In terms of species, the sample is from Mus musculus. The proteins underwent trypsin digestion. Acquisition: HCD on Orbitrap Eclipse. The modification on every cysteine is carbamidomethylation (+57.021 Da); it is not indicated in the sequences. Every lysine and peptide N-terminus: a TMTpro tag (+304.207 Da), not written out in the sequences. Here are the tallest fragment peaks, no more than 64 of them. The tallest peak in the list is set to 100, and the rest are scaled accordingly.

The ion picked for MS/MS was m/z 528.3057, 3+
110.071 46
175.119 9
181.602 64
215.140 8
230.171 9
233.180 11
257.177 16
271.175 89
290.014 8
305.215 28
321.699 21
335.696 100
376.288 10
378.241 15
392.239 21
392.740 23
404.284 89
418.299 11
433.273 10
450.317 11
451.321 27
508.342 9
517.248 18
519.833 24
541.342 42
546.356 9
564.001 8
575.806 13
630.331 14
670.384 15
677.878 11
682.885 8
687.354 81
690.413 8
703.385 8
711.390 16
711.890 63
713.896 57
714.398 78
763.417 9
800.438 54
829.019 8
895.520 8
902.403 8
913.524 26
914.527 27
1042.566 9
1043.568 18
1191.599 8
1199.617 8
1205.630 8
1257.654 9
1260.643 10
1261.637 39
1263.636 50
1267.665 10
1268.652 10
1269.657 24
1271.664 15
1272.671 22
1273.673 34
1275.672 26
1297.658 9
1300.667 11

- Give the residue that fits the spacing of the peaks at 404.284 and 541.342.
  Measured gap 137.058 versus residue mass 137.059: a match to histidine (H).

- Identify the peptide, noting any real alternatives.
  - VHELLGINNNR: 99%

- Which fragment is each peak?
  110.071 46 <immonium H>
175.119 9 <y1>
181.602 64 <unassigned>
215.140 8 <unassigned>
230.171 9 <unassigned>
233.180 11 <unassigned>
257.177 16 <unassigned>
271.175 89 <b2^2+>
290.014 8 <unassigned>
305.215 28 <whole tag>
321.699 21 <unassigned>
335.696 100 <b3^2+>
376.288 10 <a1>
378.241 15 <unassigned>
392.239 21 <b4^2+>
392.740 23 <unassigned>
404.284 89 <b1>
418.299 11 <unassigned>
433.273 10 <unassigned>
450.317 11 <unassigned>
451.321 27 <unassigned>
508.342 9 <unassigned>
517.248 18 <y4>
519.833 24 <unassigned>
541.342 42 <b2>
546.356 9 <unassigned>
564.001 8 <unassigned>
575.806 13 <unassigned>
630.331 14 <y5>
670.384 15 <b3>
677.878 11 <unassigned>
682.885 8 <unassigned>
687.354 81 <y6>
690.413 8 <unassigned>
703.385 8 <unassigned>
711.390 16 <unassigned>
711.890 63 <unassigned>
713.896 57 <unassigned>
714.398 78 <unassigned>
763.417 9 <unassigned>
800.438 54 <y7>
829.019 8 <unassigned>
895.520 8 <unassigned>
902.403 8 <unassigned>
913.524 26 <y8>
914.527 27 <y8 isotope>
1042.566 9 <y9>
1043.568 18 <unassigned>
1191.599 8 <unassigned>
1199.617 8 <unassigned>
1205.630 8 <unassigned>
1257.654 9 <unassigned>
1260.643 10 <unassigned>
1261.637 39 <unassigned>
1263.636 50 <unassigned>
1267.665 10 <unassigned>
1268.652 10 <unassigned>
1269.657 24 <unassigned>
1271.664 15 <unassigned>
1272.671 22 <unassigned>
1273.673 34 <unassigned>
1275.672 26 <unassigned>
1297.658 9 <unassigned>
1300.667 11 <unassigned>